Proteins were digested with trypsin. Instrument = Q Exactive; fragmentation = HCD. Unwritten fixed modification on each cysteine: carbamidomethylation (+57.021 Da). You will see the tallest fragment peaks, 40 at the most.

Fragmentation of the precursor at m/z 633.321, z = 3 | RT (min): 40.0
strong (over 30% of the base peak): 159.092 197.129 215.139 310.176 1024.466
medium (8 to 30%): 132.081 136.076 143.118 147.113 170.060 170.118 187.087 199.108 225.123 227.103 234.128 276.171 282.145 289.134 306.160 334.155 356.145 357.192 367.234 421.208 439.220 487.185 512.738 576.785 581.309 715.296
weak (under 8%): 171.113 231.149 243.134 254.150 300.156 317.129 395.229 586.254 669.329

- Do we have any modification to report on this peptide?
  Negative.

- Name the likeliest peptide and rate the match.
  EIGLWFKPEEMVEYK - 0.99

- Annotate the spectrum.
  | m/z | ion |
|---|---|
| 136.076 | Y immonium |
| 143.118 | internal IG-CO |
| 147.113 | y1 |
| 159.092 | W immonium |
| 171.113 | internal IG |
| 199.108 | internal PE-CO |
| 215.139 | a2 |
| 225.123 | b2-H2O |
| 227.103 | internal PE |
| 243.134 | b2 |
| 276.171 | internal FK |
| 282.145 | b3-H2O |
| 300.156 | b3 |
| 306.160 | internal WF-CO |
| 310.176 | y2 |
| 334.155 | internal WF |
| 356.145 | internal PEE |
| 357.192 | internal GLW |
| 395.229 | b4-H2O |
| 421.208 | y3-H2O |
| 439.220 | y3 |
| 487.185 | internal PEEM |
| 512.738 | y8²⁺ |
| 576.785 | y9²⁺ |
| 581.309 | b5-H2O |
| 586.254 | internal PEEMV |
| 669.329 | y5 |
| 715.296 | internal PEEMVE |
| 1024.466 | y8 |

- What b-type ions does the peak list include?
  b2 and b3.

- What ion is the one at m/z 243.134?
  The signal at m/z 243.134 corresponds to b2, namely the first 2 residues (EI), charge 1+.